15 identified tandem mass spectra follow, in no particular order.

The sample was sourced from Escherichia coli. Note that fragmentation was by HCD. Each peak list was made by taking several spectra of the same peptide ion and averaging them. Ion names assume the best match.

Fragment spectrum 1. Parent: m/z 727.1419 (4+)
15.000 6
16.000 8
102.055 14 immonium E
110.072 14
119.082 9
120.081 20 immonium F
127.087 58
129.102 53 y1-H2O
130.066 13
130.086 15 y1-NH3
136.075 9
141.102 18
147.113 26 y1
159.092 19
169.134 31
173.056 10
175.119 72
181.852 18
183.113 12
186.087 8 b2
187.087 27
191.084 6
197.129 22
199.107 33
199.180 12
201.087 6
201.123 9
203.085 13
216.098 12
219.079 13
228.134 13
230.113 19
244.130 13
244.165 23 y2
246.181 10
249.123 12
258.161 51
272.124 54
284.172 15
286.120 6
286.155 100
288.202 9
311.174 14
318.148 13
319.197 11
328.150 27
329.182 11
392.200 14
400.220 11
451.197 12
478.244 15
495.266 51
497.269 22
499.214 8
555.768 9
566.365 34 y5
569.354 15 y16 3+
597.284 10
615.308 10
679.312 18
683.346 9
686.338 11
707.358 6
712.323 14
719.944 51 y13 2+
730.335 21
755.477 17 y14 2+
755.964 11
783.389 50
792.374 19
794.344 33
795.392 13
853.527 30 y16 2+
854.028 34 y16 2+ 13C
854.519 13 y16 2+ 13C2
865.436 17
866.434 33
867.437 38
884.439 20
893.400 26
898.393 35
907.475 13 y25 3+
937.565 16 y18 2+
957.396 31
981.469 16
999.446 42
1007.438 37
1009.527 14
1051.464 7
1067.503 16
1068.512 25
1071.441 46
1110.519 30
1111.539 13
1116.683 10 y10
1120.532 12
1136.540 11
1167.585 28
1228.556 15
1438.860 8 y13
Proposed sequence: ANNTEFEPEPAPVAPPKPKPVEPPKPK (highly likely)

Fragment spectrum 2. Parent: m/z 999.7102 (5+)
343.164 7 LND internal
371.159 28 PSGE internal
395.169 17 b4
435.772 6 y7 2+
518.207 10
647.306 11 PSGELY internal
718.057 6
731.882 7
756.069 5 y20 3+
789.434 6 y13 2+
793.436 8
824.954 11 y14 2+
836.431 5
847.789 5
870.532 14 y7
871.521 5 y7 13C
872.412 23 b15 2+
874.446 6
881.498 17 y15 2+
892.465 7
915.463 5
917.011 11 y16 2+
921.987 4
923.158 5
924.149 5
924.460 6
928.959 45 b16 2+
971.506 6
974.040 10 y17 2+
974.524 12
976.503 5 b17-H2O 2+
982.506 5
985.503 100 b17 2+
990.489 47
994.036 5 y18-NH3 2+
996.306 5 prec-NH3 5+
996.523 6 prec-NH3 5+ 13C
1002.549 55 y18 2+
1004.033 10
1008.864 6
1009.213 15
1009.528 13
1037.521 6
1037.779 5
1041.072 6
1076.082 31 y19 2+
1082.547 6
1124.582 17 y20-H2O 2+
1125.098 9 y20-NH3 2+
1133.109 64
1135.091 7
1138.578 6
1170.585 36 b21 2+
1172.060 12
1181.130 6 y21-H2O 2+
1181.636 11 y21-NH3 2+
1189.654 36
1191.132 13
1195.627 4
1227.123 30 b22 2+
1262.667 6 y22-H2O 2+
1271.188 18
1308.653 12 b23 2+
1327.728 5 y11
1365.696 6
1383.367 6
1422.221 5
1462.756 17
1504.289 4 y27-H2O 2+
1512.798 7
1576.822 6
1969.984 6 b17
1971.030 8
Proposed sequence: ADHAPHVEIERLEMDIIPSGELYLN(+0.98)FGNALALHLNDDGIQLQRR (highly likely)

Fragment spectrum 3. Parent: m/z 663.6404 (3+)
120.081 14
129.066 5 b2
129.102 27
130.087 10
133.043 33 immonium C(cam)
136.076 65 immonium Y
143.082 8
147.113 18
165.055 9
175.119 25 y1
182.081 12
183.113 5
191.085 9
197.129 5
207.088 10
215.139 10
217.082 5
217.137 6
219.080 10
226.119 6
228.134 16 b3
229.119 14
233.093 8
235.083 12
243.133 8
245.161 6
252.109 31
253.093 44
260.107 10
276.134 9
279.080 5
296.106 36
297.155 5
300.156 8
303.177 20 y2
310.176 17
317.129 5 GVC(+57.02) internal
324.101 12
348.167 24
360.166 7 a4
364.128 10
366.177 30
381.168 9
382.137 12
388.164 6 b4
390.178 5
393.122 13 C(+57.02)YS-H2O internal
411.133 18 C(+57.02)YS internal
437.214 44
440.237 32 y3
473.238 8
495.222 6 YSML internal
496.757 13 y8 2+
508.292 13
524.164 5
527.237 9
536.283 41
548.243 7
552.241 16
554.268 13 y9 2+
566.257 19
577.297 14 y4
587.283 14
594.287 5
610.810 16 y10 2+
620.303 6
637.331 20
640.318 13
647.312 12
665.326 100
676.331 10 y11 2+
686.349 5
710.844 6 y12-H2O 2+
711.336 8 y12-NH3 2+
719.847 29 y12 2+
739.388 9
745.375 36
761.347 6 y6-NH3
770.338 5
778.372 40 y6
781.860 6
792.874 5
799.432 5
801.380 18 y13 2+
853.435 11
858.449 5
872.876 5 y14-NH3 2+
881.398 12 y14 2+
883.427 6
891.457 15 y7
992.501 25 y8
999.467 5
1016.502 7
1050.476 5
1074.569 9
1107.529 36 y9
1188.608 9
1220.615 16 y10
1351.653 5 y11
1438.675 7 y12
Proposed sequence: AGVC(+57.02)YSMLDTINSHHQR (almost certain)

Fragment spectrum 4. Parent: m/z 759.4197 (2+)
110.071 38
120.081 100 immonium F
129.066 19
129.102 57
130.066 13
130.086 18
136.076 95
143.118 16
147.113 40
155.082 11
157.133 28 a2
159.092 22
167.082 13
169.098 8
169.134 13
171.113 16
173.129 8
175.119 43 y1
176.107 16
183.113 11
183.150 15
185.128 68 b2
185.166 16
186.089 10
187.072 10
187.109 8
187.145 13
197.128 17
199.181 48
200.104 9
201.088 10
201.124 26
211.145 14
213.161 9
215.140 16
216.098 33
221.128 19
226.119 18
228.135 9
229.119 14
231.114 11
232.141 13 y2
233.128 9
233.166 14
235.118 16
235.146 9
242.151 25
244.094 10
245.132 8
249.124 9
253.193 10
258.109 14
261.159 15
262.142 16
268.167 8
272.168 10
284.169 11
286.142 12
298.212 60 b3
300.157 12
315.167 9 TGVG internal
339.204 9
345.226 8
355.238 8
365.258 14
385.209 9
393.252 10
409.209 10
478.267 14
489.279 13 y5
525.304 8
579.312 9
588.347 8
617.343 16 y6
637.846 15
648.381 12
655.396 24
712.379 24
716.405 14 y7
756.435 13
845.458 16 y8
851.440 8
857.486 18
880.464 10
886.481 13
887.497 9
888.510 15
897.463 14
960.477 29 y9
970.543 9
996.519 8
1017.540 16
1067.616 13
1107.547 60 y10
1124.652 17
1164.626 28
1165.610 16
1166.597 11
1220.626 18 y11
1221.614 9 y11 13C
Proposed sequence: ALLIFDEVQTGVGR (almost certain)

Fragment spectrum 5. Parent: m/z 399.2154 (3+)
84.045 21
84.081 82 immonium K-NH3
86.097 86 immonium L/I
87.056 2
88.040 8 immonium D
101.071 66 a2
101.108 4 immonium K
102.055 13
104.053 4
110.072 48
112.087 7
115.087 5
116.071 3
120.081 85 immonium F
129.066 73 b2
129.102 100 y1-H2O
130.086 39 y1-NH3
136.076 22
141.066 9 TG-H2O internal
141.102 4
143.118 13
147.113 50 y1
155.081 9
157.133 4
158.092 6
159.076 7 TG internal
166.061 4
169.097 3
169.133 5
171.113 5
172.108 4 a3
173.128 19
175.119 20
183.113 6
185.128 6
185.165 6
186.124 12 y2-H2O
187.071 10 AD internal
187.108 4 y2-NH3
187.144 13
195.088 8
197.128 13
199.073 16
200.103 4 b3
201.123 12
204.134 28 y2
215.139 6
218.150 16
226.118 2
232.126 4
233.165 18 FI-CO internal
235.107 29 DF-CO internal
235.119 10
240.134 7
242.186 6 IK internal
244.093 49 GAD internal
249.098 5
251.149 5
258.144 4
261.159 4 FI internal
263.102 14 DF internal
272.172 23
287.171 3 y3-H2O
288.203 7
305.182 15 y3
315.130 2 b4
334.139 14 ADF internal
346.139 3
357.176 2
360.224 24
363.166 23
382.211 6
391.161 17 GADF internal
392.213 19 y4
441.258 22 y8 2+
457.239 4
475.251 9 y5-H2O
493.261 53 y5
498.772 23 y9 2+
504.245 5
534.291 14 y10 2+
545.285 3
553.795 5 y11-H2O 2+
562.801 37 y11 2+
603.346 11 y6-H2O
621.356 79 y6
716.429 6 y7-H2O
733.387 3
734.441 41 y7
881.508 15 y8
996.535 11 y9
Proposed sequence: AGADFIKTSTGK (almost certain)

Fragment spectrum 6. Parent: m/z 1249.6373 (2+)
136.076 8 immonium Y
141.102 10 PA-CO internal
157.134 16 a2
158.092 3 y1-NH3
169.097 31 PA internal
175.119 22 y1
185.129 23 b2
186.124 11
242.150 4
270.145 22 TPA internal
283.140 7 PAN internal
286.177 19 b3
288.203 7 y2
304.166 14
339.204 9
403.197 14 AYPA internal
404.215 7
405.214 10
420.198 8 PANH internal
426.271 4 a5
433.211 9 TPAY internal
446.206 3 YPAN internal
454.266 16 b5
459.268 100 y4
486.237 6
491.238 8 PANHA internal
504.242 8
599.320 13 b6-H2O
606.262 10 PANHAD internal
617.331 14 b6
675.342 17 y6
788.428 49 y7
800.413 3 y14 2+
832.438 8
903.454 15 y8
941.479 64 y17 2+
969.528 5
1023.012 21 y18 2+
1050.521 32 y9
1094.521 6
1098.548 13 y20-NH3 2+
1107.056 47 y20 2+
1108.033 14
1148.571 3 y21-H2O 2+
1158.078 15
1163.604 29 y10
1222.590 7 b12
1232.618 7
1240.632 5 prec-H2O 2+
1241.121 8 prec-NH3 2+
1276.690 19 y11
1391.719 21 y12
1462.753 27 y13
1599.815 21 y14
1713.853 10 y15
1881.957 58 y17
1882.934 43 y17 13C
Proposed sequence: AITPAYPANHADIIFDITDGNLR (almost certain)

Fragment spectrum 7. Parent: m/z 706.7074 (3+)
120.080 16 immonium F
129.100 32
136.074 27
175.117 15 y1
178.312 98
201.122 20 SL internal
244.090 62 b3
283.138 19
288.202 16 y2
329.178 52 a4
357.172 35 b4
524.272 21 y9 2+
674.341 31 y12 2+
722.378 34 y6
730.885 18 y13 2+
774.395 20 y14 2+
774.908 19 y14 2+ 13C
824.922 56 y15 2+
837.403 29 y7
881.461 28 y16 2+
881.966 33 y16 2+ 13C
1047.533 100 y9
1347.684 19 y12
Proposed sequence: AGDIITSLN(+0.98)GKPLN(+0.98)SFAELR (almost certain)

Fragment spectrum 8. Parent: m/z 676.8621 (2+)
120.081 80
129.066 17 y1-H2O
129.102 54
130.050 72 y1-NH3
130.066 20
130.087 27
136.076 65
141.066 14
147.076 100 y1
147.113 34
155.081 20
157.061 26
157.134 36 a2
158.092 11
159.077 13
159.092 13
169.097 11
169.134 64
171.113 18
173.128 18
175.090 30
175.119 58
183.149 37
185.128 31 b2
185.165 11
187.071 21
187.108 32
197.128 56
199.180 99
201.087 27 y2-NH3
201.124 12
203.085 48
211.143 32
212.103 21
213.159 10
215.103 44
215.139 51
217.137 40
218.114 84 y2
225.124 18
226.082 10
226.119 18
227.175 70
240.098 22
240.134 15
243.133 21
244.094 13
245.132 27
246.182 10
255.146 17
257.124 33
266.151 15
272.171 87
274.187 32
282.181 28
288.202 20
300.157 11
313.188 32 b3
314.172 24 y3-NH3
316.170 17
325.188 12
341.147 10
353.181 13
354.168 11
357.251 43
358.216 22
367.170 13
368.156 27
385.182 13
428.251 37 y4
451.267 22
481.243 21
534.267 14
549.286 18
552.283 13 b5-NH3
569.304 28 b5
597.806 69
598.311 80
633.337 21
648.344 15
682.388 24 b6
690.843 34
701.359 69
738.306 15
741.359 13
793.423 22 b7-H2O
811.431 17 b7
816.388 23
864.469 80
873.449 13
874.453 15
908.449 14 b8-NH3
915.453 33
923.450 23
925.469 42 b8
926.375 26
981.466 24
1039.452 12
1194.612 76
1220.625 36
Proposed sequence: AIQQQIENPLAQ (almost certain)

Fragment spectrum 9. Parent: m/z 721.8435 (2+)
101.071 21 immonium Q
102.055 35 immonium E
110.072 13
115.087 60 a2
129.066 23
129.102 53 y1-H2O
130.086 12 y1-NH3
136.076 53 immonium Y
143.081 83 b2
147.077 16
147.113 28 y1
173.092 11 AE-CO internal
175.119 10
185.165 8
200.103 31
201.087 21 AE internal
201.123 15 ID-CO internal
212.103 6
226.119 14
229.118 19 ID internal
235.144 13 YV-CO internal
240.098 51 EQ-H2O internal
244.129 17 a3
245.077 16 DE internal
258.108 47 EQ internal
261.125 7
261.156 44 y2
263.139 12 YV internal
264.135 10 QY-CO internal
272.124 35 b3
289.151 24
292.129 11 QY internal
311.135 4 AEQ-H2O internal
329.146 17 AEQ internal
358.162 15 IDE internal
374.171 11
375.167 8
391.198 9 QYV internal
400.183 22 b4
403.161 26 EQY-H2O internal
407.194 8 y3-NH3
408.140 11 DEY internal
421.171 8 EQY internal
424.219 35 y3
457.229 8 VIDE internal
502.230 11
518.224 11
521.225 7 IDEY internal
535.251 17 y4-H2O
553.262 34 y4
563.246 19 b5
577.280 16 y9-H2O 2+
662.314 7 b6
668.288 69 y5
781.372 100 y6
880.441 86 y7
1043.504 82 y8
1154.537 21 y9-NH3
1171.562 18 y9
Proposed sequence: AAEQYVIDEYNK (almost certain)

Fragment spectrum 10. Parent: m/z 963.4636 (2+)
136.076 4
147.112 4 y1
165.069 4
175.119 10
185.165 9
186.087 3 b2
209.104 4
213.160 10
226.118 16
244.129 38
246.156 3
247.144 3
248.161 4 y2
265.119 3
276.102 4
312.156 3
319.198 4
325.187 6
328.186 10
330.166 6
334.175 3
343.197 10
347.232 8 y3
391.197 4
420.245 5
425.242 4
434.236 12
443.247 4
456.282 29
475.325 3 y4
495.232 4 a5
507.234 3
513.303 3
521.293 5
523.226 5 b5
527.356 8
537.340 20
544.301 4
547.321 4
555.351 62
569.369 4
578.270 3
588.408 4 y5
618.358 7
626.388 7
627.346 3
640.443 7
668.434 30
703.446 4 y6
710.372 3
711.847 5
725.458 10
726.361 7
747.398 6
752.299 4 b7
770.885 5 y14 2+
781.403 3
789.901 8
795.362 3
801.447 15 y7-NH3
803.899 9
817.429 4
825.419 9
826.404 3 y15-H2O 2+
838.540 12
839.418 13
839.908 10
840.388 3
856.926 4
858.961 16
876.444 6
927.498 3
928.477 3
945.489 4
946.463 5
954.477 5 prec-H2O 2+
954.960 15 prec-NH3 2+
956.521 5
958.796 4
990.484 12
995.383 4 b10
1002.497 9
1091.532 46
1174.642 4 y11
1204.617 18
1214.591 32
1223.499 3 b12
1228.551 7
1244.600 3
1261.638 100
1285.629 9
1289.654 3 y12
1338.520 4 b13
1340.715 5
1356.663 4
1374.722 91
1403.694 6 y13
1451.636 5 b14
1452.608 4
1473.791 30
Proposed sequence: ANAEHNDGADIDDLKVTK (highly likely)

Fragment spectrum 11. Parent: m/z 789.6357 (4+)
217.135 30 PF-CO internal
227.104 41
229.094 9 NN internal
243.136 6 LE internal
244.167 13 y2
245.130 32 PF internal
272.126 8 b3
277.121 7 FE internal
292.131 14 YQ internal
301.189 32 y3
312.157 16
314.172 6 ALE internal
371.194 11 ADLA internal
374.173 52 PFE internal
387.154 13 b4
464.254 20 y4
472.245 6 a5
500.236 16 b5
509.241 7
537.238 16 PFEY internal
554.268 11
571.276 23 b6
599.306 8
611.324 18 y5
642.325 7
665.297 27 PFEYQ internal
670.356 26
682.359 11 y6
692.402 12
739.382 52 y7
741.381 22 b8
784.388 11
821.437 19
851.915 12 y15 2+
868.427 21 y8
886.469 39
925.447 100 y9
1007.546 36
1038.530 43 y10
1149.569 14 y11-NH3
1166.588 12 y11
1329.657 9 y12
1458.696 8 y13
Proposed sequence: AEADLAVALEENNIPFEYQLGEGAFYGPK (almost certain)

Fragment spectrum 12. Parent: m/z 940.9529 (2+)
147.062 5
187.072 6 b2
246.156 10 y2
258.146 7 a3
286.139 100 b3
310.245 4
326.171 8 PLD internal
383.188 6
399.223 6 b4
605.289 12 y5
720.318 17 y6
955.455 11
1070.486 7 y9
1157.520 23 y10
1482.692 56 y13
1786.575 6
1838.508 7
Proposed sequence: ADVLPLDSNHVN(+0.98)TEEAR (highly likely); alternatively ADVLPLDSN(+0.98)HVNTEEAR (less likely)
Positional isomers that this scan does not fully resolve.

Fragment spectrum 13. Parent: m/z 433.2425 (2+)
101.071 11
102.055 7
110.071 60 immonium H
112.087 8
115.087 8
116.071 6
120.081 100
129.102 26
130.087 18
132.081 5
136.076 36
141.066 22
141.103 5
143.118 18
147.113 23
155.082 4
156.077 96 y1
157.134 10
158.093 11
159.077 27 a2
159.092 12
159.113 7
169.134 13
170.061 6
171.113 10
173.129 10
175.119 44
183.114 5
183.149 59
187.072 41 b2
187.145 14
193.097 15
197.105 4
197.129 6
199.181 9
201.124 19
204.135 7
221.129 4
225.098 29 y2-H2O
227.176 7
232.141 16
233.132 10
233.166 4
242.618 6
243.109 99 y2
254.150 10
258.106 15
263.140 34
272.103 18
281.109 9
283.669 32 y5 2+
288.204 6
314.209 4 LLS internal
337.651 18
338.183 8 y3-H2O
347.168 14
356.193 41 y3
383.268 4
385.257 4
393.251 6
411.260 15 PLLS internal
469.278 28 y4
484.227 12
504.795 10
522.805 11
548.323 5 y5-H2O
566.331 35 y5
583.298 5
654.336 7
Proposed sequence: ADLPLLSH (almost certain)

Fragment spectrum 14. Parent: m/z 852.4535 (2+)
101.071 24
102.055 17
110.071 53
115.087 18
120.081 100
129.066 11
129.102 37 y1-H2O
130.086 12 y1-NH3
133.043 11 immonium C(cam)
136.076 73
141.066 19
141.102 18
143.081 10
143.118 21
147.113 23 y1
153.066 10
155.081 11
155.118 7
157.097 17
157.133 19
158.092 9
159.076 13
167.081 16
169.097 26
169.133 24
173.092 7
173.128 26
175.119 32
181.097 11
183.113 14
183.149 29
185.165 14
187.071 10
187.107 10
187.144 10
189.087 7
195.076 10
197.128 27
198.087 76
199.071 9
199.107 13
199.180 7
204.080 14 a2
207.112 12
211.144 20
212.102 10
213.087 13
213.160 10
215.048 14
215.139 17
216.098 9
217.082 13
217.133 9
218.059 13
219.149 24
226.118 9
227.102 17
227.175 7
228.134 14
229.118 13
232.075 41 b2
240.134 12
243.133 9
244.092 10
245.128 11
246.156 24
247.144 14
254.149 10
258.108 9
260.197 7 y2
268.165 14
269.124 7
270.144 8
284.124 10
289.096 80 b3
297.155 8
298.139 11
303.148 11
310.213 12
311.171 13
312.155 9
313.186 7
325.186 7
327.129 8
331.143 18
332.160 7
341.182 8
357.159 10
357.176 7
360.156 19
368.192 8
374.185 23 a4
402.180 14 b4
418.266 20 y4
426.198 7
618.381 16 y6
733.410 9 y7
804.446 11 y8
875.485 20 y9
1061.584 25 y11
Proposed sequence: AC(+57.02)GIAGLSVAADSLSAIK (almost certain)

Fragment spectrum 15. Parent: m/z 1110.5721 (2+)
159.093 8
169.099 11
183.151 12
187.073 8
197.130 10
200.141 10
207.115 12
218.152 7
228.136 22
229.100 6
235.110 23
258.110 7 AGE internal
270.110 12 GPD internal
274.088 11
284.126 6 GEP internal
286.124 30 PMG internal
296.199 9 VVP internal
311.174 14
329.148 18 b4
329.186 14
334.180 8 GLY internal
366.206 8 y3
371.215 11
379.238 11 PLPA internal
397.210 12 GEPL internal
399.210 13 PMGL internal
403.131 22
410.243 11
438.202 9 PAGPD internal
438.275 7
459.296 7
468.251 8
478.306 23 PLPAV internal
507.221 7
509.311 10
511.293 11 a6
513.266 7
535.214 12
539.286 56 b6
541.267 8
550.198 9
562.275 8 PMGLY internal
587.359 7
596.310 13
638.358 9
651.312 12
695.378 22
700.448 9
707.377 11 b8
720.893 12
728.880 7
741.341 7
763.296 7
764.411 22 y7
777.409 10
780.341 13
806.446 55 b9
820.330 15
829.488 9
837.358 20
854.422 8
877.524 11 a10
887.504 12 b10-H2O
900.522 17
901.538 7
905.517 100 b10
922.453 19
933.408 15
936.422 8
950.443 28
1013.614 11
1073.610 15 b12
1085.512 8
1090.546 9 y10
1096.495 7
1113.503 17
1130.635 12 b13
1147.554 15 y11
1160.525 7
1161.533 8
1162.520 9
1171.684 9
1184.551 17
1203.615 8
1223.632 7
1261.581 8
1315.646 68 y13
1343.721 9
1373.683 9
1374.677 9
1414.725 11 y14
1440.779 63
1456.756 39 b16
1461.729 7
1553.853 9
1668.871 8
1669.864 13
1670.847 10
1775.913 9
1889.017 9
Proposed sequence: AAGEPLPAVVPAGPDNPMGLYAL (highly likely)